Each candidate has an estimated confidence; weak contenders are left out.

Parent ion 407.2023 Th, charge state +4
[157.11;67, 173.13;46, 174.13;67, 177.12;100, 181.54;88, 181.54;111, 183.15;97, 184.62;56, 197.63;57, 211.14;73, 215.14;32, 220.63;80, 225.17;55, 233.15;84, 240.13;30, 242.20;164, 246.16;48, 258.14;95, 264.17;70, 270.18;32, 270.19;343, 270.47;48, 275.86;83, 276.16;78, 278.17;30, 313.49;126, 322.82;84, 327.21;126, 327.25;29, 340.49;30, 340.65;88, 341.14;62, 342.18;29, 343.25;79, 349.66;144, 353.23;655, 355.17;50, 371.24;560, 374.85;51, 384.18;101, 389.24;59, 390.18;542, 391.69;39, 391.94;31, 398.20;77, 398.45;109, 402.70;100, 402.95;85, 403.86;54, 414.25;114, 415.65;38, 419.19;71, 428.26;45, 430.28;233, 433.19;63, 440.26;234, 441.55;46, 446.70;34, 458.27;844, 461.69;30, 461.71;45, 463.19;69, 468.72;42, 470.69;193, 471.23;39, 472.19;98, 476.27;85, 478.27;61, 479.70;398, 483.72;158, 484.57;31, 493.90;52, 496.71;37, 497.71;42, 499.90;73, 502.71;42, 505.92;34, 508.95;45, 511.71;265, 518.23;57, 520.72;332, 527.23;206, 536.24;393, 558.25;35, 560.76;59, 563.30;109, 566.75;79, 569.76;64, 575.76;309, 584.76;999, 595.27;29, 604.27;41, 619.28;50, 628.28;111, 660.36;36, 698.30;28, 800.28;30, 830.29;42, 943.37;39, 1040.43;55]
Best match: RITSPLMEPSSIEK + a calcium ion in place of two protons (+37.947 Da) (site open), probability 90%
From protein: Proteasome subunit alpha type-5 (PSMA5, P28066)
Position in protein: 53-66
Observed mass: 1624.780 Da
Assignments: 177.12 b3-H2O(2+) | 183.15 internal-PL-CO | 211.14 internal-PL | 215.14 internal-IT | 220.63 b4-H2O(2+) | 242.20 a2 | 258.14 y2-H2O | 270.19 b2 | 276.16 y2 | 278.17 b5(2+) | 342.18 internal-PLM | 343.25 a3 | 353.23 b3-H2O | 371.24 b3 | 389.24 y3 | 402.70 parent-H2O(4+) | 402.95 parent-NH3(4+) | 430.28 a4 | 440.26 b4-H2O | 458.27 b4 | 470.69 y8-H2O(2+) | 476.27 y4 | 479.70 y8(2+) | 483.72 b8(2+) | 527.23 y9-H2O(2+) | 536.24 y9(2+) | 563.30 y5 | 566.75 b10-H2O(2+) | 575.76 b10(2+) | 584.76 y10(2+) | 619.28 b11(2+) | 628.28 y11(2+) | 660.36 y6

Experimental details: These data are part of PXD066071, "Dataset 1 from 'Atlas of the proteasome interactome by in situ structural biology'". Sample organism: Homo sapiens. Experimental condition: treatment: in situ SDA crosslinking with UV; fraction: SEC fraction 8. Digestion protease: trypsin. What were the spectra measured on? Orbitrap Eclipse.